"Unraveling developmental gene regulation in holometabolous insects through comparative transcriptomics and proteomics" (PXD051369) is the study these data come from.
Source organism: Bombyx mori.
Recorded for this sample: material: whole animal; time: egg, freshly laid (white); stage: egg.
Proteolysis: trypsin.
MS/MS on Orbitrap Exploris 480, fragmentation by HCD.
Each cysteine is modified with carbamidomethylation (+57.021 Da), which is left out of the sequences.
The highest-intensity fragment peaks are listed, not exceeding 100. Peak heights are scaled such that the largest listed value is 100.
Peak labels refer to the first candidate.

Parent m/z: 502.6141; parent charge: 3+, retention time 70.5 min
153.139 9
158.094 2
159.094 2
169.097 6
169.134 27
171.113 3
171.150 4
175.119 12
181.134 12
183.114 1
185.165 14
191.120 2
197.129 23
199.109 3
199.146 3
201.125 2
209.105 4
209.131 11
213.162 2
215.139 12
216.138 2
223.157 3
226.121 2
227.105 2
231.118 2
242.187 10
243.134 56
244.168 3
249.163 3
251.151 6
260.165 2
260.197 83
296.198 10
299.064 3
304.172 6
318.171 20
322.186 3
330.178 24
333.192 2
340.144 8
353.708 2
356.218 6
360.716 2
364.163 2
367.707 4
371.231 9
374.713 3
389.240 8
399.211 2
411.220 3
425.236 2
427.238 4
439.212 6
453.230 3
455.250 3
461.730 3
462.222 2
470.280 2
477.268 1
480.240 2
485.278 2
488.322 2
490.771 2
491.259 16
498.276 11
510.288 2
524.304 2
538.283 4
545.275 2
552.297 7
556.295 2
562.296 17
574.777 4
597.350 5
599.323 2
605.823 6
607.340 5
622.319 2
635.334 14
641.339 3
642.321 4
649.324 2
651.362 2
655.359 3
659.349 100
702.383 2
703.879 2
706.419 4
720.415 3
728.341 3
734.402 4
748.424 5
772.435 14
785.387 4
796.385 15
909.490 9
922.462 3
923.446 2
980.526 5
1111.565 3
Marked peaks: [(175.119, "y1"), (333.192, "y3"), (491.259, "y5"), (562.296, "y6"), (659.349, "y7"), (330.178, "y7^2"), (772.435, "y8"), (909.490, "y9"), (455.250, "y9^2"), (980.526, "y10"), (490.771, "y10^2"), (1111.565, "y11"), (556.295, "y11^2"), (605.823, "y12^2"), (655.359, "y13^2"), (703.879, "y14^2"), (197.129, "b2"), (296.198, "b3"), (597.350, "b6"), (734.402, "b7"), (367.707, "b7^2"), (158.094, "y1-NH3"), (209.105, "y4-NH3^2"), (545.275, "y6-NH3"), (641.339, "y7-H2O"), (642.321, "y7-NH3"), (169.134, "a2"), (226.121, "internal PAG"), (322.186, "internal AHL"), (340.144, "internal MAH"), (427.238, "internal PVVM"), (439.212, "internal VMAH"), (453.230, "internal MAHL"), (498.276, "internal PVVMA"), (635.334, "internal PVVMAH")]
Likeliest peptide: VPVVMAHLPAGTSAR
Probability correct: 0.99
Chemical formula: C66H112N20O18S; Theoretical neutral mass: 1504.8184 Da; Precursor mass error: +1.4 ppm; Share of listed intensity explained: 47%; Backbone bonds with an ion: 12 of 14; Source protein: Egg-specific protein (693022, Q17219); Protein's organism: Bombyx mori; Measured neutral mass: 1504.820 Da; Cleavage: one end was not made by the enzyme; Order taken from the database: G11-T12, S13-A14